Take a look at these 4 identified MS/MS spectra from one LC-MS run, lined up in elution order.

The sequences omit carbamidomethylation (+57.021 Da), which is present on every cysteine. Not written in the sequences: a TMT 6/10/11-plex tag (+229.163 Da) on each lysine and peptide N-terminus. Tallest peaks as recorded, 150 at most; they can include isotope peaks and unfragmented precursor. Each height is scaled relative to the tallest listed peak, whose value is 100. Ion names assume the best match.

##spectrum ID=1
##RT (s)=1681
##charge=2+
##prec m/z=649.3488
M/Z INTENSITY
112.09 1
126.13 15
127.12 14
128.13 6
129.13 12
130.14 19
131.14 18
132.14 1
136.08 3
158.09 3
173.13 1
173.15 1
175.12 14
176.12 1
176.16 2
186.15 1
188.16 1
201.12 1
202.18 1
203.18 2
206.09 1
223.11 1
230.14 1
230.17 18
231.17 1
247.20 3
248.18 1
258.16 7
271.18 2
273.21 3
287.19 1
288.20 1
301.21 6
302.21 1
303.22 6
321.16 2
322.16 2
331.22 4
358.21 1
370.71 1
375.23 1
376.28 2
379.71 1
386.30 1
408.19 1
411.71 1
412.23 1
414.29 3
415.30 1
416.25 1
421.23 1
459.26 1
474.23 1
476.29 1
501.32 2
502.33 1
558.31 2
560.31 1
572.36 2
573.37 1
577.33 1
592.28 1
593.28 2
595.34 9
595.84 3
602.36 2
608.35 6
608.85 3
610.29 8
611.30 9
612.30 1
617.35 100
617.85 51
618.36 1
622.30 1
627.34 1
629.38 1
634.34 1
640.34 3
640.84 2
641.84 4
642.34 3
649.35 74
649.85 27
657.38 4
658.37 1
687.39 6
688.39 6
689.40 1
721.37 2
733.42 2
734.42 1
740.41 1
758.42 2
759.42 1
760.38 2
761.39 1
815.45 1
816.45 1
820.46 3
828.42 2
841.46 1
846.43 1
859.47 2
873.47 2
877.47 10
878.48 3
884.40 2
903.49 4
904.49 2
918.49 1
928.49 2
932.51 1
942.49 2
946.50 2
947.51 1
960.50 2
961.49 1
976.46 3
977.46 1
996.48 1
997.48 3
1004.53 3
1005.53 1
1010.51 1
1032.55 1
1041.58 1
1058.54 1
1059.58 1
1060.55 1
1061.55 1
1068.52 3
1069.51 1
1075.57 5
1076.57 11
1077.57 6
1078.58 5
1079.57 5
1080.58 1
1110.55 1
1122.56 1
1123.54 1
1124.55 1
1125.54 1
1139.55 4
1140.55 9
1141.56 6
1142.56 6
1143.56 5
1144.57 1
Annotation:
175.12 → y1+
288.20 → y2+
375.23 → y3+
476.29 → y4+
577.33 → y5+
733.42 → y7+
820.46 → y8+
331.22 → b1+
622.30 → b4+
721.37 → b5+
1010.51 → b8+
158.09 → y1-NH3+
271.18 → y2-NH3+
358.21 → y3-NH3+
459.26 → y4-NH3+
560.31 → y5-NH3+
903.49 → y9-CH4SO+
558.31 → b4-CH4SO+
657.38 → b5-CH4SO+
758.42 → b6-CH4SO+
859.47 → b7-CH4SO+
946.50 → b8-CH4SO+
303.22 → a1+
617.35 → precursor-CH4SO++
640.34 → precursor-H2O++
112.09 → Imm-R-NH3
230.17 → whole tag
126.13 → reporter
127.12 → reporter
128.13 → reporter
129.13 → reporter
130.14 → reporter
131.14 → reporter
132.14 → reporter isotope
176.12 → y1+ isotope
231.17 → whole tag isotope
617.85 → precursor-CH4SO++ isotope
658.37 → b5-CH4SO+ isotope
734.42 → y7+ isotope
759.42 → b6-CH4SO+ isotope
904.49 → y9-CH4SO+ isotope
947.51 → b8-CH4SO+ isotope
Peptide matches:
1) TM[+15.9949]SGVTTSLR, probability 90%
Mass error: -6.2 ppm
Share of listed intensity explained: 48%
Stretches of unproven order: none

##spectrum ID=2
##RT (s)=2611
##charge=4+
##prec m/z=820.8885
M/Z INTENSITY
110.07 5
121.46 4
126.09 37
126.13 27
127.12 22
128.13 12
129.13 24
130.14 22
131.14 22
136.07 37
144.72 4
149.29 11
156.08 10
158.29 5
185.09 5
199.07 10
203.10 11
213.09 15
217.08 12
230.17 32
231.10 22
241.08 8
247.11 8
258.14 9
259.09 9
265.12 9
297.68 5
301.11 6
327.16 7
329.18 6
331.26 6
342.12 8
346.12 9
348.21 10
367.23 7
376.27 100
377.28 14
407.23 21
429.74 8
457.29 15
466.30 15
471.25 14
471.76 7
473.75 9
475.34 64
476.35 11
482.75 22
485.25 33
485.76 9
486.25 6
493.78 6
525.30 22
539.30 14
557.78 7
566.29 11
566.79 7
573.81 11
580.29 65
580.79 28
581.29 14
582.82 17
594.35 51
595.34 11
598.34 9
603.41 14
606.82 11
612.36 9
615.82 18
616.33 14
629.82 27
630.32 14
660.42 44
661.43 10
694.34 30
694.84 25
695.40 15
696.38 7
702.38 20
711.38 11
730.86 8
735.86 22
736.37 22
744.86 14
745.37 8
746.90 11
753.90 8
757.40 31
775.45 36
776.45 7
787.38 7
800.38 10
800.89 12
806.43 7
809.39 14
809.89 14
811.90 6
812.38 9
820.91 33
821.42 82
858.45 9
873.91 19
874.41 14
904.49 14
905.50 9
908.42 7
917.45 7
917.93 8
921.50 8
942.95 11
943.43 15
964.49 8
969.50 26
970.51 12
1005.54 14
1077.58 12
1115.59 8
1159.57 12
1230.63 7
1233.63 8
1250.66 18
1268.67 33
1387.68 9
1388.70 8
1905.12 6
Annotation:
376.27 → y1+
475.34 → y2+
603.41 → y3+
660.42 → y4+
775.45 → y5+
904.49 → y6+
1005.54 → y7+
736.37 → y11++
800.89 → y12++
367.23 → b1+
466.30 → b2+
595.34 → b3+
969.50 → b6-CH4SO+
301.11 → internal-DGQ
110.07 → Imm-H
136.07 → Imm-Y
230.17 → whole tag
126.13 → reporter
127.12 → reporter
128.13 → reporter
129.13 → reporter
130.14 → reporter
131.14 → reporter
377.28 → y1+ isotope
476.35 → y2+ isotope
661.43 → y4+ isotope
776.45 → y5+ isotope
Peptide matches:
1) HVEM[+15.9949]YQWVETEESSEYTEDGQVK isolated at M+3, probability 95%
Share of listed intensity explained: 31%
Protein's organism: Mus musculus
Stretches of unproven order: M4-E11, S13-Y16

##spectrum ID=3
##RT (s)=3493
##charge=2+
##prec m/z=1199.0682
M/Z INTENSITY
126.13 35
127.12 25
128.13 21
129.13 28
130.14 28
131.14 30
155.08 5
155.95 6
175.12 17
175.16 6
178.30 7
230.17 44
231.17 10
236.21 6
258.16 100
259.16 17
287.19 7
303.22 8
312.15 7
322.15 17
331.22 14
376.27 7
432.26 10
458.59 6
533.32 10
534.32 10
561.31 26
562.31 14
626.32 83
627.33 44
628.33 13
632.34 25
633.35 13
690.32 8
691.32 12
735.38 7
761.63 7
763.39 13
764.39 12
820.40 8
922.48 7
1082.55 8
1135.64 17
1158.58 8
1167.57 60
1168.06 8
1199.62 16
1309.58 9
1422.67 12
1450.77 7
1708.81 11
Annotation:
175.12 → y1+
322.15 → y2+
690.32 → y6+
331.22 → b1+
432.26 → b2+
561.31 → b3+
632.34 → b4+
820.40 → b6+
258.16 → y2-CH4SO+
626.32 → y6-CH4SO+
303.22 → a1+
533.32 → a3+
312.15 → internal-PVD
230.17 → whole tag
126.13 → reporter
127.12 → reporter
128.13 → reporter
129.13 → reporter
130.14 → reporter
131.14 → reporter
231.17 → whole tag isotope
259.16 → y2-CH4SO+ isotope
534.32 → a3+ isotope
562.31 → b3+ isotope
627.33 → y6-CH4SO+ isotope
628.33 → y6-CH4SO+ 2nd isotope
633.35 → b4+ isotope
Peptide matches:
1) TTEAMGTGSGEGLLGDGPVDM[+15.9949]R isolated at M+1, probability 90%
Share of listed intensity explained: 72%
Protein's organism: Mus musculus
Stretches of unproven order: M5-G6, T7-D16, G17-D20

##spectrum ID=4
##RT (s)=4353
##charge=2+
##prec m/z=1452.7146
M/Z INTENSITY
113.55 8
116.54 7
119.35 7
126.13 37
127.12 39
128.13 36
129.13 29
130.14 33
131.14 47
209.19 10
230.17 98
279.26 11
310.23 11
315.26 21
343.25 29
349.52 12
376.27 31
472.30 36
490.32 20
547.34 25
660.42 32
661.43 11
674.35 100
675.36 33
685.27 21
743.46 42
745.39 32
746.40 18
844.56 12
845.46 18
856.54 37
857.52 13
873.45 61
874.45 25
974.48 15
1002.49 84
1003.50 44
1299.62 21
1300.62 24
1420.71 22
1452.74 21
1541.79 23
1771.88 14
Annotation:
376.27 → y1+
490.32 → y2+
547.34 → y3+
660.42 → y4+
343.25 → b1+
472.30 → b2+
674.35 → b4+
745.39 → b5+
873.45 → b6+
1002.49 → b7+
1299.62 → b10+
743.46 → y5-CH4SO+
856.54 → y6-CH4SO+
315.26 → a1+
685.27 → internal-PEDDLD
230.17 → whole tag
126.13 → reporter
127.12 → reporter
128.13 → reporter
129.13 → reporter
130.14 → reporter
131.14 → reporter
661.43 → y4+ isotope
675.36 → b4+ isotope
874.45 → b6+ isotope
1003.50 → b7+ isotope
1300.62 → b10+ isotope
Peptide matches:
1) IESDAQEPAEPEDDLDIM[+15.9949]LGNK isolated at M+1, probability 90%
2) IESDAQEPAEP[+15.9949]EDDLDIMLGNK isolated at M+1, probability 5%
These differ only in where the modification sits.
Share of listed intensity explained: 83%
Protein's organism: Mus musculus
Stretches of unproven order: S3-D4, P8-E10, P11-M18

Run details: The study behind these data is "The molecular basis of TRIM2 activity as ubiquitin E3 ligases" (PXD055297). Species listed for the study: Homo sapiens and Mus musculus. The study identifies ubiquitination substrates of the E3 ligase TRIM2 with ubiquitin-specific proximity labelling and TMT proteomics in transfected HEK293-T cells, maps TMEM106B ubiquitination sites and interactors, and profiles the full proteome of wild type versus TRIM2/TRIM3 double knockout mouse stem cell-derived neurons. Sample details: method: TMT isobaric labelling, high pH reversed-phase fractionation, nanoLC-MS/MS DDA; fraction: fraction 7. Digestion enzyme: trypsin. Fragmented using HCD.